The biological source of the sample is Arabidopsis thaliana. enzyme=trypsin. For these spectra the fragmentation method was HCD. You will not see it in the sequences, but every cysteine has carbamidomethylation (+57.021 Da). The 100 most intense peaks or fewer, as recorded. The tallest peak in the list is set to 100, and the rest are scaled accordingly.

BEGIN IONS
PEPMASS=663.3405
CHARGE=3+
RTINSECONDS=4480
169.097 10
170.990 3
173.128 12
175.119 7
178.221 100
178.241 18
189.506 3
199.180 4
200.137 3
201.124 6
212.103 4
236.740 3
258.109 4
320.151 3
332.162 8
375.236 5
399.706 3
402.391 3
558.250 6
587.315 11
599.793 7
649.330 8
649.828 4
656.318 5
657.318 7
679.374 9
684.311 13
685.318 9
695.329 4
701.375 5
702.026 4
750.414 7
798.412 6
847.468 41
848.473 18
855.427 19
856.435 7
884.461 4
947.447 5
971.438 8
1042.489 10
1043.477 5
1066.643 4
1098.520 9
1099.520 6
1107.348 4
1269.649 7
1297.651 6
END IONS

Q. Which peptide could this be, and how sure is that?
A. KADENVQEGAVPAYLLDR
Estimated probability: 99%
Lower-ranked matches: none close

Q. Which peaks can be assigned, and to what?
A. y1+ (175.12), y5+ (679.37), y6+ (750.41), y7+ (847.47), b2+ (200.14), b5+ (558.25), b6+ (657.32), b9+ (971.44), b10+ (1042.49), b6-H2O++ (320.15), EGA internal (258.11), PAY internal (332.16), y7+ iso1 (848.47)